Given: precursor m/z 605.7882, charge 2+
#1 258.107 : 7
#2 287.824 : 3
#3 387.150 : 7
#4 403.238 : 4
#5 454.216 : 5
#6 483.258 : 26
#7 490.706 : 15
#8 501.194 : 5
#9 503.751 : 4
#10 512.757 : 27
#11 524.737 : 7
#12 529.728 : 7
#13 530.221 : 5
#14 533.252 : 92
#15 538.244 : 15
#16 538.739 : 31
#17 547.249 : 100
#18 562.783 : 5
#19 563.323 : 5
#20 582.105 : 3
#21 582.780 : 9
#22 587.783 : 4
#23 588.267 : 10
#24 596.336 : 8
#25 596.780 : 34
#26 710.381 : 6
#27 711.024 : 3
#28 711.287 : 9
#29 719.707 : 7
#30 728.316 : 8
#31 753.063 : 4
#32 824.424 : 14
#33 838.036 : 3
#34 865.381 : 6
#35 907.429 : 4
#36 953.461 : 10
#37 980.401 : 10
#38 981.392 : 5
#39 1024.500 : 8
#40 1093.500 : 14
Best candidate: GEAENNIHDLV
ID confidence: 0.99
Other contenders: none found
PTMs: none
Chemical formula: C50H79N15O20
Taxon: Homo sapiens
Annotated peaks:
#1 258.107 : 7 (b3)
#2 287.824 : 3 (?)
#3 387.150 : 7 (b4)
#4 403.238 : 4 (?)
#5 454.216 : 5 (?)
#6 483.258 : 26 (y4)
#7 490.706 : 15 (b9++)
#8 501.194 : 5 (b5)
#9 503.751 : 4 (y9-H2O++)
#10 512.757 : 27 (y9++)
#11 524.737 : 7 (?)
#12 529.728 : 7 (?)
#13 530.221 : 5 (?)
#14 533.252 : 92 (?)
#15 538.244 : 15 (b10-H2O++)
#16 538.739 : 31 (b10-NH3++)
#17 547.249 : 100 (b10++)
#18 562.783 : 5 (?)
#19 563.323 : 5 (?)
#20 582.105 : 3 (?)
#21 582.780 : 9 (?)
#22 587.783 : 4 (?)
#23 588.267 : 10 (?)
#24 596.336 : 8 (y5)
#25 596.780 : 34 (precursor-H2O++)
#26 710.381 : 6 (y6)
#27 711.024 : 3 (?)
#28 711.287 : 9 (b7-NH3)
#29 719.707 : 7 (?)
#30 728.316 : 8 (b7)
#31 753.063 : 4 (?)
#32 824.424 : 14 (y7)
#33 838.036 : 3 (?)
#34 865.381 : 6 (b8)
#35 907.429 : 4 (?)
#36 953.461 : 10 (y8)
#37 980.401 : 10 (b9)
#38 981.392 : 5 (?)
#39 1024.500 : 8 (y9)
#40 1093.500 : 14 (b10)

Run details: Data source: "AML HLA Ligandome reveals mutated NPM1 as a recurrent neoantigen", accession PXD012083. Organism of origin: Homo sapiens. The sample: material: peripheral blood mononuclear cells; clinical group: acute myeloid leukemia; extract: HLA-bound peptides (immunoprecipitation). No digest: the peptides were measured without adding a protease. Fragmentation was carried out by CID.